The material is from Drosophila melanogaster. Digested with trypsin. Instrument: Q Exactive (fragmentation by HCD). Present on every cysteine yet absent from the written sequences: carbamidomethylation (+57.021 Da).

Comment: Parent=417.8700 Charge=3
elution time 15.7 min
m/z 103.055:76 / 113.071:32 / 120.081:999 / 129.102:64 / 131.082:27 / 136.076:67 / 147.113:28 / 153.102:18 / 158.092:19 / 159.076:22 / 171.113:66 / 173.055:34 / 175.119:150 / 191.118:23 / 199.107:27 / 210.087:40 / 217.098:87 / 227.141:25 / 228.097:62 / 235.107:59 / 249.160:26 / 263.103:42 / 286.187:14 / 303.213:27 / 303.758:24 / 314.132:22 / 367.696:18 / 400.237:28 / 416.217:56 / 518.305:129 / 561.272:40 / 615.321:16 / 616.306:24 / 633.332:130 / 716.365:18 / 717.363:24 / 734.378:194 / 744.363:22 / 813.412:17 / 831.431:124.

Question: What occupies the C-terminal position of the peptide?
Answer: R, that is, arginine.

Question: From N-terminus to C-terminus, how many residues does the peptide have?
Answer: 11 residues long.

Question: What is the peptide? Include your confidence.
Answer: FDGTPTDTNKR 99%

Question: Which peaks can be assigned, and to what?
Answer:
120.081: immonium F
131.082: int GT-CO
158.092: y1-NH3
159.076: int GT
171.113: int TP-CO
173.055: int DG
175.119: y1
199.107: int TP
235.107: a2
263.103: b2
286.187: y2-NH3
303.213: y2
314.132: int PTD
367.696: y6^2+
416.217: y7^2+
518.305: y4
615.321: y5-H2O
616.306: y5-NH3
633.332: y5
716.365: y6-H2O
734.378: y6
831.431: y7